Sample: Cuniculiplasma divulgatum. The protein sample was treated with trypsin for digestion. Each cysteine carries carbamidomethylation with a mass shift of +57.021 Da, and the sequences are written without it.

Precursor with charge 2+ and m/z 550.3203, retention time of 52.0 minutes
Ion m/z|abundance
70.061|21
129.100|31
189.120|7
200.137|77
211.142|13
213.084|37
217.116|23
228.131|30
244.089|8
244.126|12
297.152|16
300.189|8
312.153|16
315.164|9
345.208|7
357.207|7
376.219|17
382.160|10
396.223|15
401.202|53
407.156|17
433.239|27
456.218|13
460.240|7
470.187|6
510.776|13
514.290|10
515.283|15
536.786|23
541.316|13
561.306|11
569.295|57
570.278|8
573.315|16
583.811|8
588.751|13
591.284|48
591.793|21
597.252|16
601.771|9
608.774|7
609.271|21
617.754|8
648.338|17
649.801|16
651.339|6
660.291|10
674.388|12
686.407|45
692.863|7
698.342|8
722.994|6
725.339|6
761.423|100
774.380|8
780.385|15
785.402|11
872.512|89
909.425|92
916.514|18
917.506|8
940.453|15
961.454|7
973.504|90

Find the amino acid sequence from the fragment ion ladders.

The 2+ precursor ion, m/z 550.3203, has neutral mass 1098.626 Da.

The y series goes from the C-terminus, and its starting value is water plus a proton (19.018):
y2 217.116: +198.098 = a mass that would fit P + T
y3 345.208: +128.092 = K
y4 460.240: +115.032 = D
y5 573.315: +113.075 = L/I
y6 686.407: +113.092 = L/I
y8 872.512: +186.105 = a mass that would fit S + V
How far from the last y ion to MH+? 227.12 = a mass that would fit A + R, or L/I + N, or Q + V

The b series goes from the N-terminus, and its starting value is a proton (1.007):
b2 228.131: +227.124 = a mass that would fit A + R, or L/I + N, or Q + V
b3 315.164: +87.033 = S

Given the precursor mass, the b ion at 315.164 and the y ion at 686.407 break bonds that are 99.07 apart: V

Reading, N- to C-terminus: [227.124 Da]SVLLDK[198.098 Da] (unresolved stretches are given as masses). I and L are not distinguished.

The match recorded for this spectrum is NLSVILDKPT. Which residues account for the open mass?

Gap 227.124 -> NL (227.127)
Gap 198.098 -> PT (198.100)
Total: 1098.628 Da calculated, 1098.626 Da from the precursor.

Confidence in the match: 99%
Ion assignments: a2 200.14; y2 217.12; b2 228.13; b3-H2O 297.15; internal-LSV 300.19; b3 315.16; y3 345.21; internal-LDK 357.21; b4-H2O 396.22; y4 460.24; precursor-H2O^2 541.32; y5 573.32; y6 686.41; y8 872.51